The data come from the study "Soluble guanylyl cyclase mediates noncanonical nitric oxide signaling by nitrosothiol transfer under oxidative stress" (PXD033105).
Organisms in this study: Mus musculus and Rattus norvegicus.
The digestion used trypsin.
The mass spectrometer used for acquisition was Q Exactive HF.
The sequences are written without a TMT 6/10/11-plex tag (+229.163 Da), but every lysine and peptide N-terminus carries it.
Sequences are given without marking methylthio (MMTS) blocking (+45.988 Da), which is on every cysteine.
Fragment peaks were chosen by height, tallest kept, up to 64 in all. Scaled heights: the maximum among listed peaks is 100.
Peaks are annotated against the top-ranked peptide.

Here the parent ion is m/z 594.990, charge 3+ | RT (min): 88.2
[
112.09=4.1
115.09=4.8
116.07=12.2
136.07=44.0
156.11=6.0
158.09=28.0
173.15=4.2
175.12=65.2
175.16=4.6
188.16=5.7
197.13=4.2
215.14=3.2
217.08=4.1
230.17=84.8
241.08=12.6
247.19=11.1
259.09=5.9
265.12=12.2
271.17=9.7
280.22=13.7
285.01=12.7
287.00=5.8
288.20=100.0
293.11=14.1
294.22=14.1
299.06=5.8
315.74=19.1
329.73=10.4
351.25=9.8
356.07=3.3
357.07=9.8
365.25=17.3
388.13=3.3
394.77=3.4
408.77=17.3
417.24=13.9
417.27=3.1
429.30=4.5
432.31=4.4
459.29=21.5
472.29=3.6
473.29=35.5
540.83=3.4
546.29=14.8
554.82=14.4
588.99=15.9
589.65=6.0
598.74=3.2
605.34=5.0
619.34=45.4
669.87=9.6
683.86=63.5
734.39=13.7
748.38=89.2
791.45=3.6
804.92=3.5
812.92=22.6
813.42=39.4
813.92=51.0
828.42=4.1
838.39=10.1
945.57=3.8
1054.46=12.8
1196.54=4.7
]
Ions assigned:
- y1, 175.12
- y2, 288.20
- y3, 417.24
- y4, 546.29
- y6, 838.39
- y8, 1054.46
- y10, 1196.54
- b1²⁺, 294.22
- b2²⁺, 329.73
- b3²⁺, 365.25
- b4²⁺, 408.77
- b5, 945.57
- b5²⁺, 473.29
- b6²⁺, 554.82
- b7²⁺, 619.34
- b8²⁺, 683.86
- b9²⁺, 748.38
- b10²⁺, 804.92
- y1-NH3, 158.09
- y2-NH3, 271.17
- prec-H2O³⁺, 588.99
- SE internal, 217.08
- EE-H2O internal, 241.08
- EE internal, 259.09
- EY-CO internal, 265.12
- EY internal, 293.11
- EEE internal, 388.13
- R-NH3 immonium, 112.09
- Y immonium, 136.07
- whole tag, 230.17
What it could be:
* KAASEYEEEIR (almost certain)
Molecular formula: C72[13C]8H129N17[15N]2O26; Calculated monoisotopic mass: 1781.9565 Da; Backbone bonds with an ion: 10 of 10; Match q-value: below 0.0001; From protein: Sarcolemmal membrane-associated protein (Slmap, P0C219)